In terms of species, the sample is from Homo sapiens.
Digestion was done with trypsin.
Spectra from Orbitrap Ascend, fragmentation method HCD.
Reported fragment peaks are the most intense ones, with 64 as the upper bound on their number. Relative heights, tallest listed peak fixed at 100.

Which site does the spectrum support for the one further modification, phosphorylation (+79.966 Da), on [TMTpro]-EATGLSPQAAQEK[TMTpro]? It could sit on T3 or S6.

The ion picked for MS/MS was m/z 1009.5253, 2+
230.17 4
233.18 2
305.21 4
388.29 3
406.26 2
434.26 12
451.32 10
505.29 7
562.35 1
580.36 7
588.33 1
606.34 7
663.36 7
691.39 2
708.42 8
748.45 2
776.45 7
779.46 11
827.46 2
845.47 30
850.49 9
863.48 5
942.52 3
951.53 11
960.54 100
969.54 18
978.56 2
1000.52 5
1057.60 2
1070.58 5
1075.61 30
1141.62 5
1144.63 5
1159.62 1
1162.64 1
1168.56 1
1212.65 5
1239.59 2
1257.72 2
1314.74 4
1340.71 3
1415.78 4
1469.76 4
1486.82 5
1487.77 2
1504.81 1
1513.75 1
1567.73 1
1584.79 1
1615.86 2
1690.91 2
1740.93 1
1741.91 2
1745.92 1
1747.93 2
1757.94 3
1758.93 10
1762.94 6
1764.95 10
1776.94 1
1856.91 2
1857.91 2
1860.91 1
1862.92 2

A fit to b(3) at 606.34, b(4) at 663.36 and b(5) at 776.45 is obtained with S6 and not with T3. The modified residue is S6: [TMTpro]-EATGLS[Phospho]PQAAQEK[TMTpro].

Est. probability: 99%
Peak labels:
m/z 305.21: intact tag
m/z 406.26: a(1)
m/z 434.26: b(1)
m/z 451.32: y(1)
m/z 505.29: b(2)
m/z 562.35: y(2)-H2O
m/z 580.36: y(2)
m/z 588.33: b(3)-H2O
m/z 606.34: b(3)
m/z 663.36: b(4)
m/z 691.39: y(3)-NH3
m/z 708.42: y(3)
m/z 748.45: a(5)
m/z 776.45: b(5)
m/z 779.46: y(4)
m/z 845.47: b(6)-H3PO4
m/z 850.49: y(5)
m/z 942.52: b(7)-H3PO4
m/z 960.54: p-H3PO4++
m/z 978.56: y(6)
m/z 1000.52: p-H2O++
m/z 1057.60: y(7)-H2O
m/z 1070.58: b(8)-H3PO4
m/z 1075.61: y(7)
m/z 1141.62: b(9)-H3PO4
m/z 1144.63: y(8)-H3PO4
m/z 1168.56: b(8)
m/z 1212.65: b(10)-H3PO4
m/z 1239.59: b(9)
m/z 1257.72: y(9)-H3PO4
m/z 1314.74: y(10)-H3PO4
m/z 1340.71: b(11)-H3PO4
m/z 1415.78: y(11)-H3PO4
m/z 1469.76: b(12)-H3PO4
m/z 1486.82: y(12)-H3PO4
m/z 1513.75: y(11)
m/z 1567.73: b(12)
m/z 1584.79: y(12)